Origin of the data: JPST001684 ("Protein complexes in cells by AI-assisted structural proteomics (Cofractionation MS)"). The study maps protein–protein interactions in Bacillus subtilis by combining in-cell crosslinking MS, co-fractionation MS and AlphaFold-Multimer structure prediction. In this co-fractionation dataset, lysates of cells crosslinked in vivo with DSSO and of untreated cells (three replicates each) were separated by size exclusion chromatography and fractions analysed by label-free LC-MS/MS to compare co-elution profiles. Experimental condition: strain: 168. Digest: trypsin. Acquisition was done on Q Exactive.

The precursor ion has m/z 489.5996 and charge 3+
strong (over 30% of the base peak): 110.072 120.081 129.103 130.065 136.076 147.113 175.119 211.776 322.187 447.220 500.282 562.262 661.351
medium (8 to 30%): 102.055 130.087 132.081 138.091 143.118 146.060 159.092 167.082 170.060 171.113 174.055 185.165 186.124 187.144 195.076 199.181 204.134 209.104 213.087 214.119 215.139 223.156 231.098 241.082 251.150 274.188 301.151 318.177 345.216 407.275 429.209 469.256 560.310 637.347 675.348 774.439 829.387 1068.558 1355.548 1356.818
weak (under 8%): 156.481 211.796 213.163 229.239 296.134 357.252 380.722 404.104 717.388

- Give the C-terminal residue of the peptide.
  Lysine, K.

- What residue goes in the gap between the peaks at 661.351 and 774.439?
  With a residue mass of 113.084, leucine or isoleucine (L/I) matches the gap of 113.088.

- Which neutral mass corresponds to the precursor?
  1465.777 Da. Working: subtract the proton mass 1.00728 from the m/z, then multiply by 3.

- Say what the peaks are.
  147.11  y1
204.13  y2
318.18  y3
447.22  y4
560.31  y5
661.35  y6
774.44  y7
129.10  y1-H2O
130.09  y1-NH3
186.12  y2-H2O
301.15  y3-NH3
429.21  y4-H2O
241.08  b2-H2O
562.26  b5-H2O
675.35  b6-H2O
102.06  a1
231.10  a2
322.19  internal LAH
110.07  immonium H

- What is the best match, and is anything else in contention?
  EELAHLITIENGK (almost certain)

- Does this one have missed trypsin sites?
  None were missed.

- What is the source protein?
  Malonate-semialdehyde dehydrogenase (iolA, P42412), residues 84 to 96.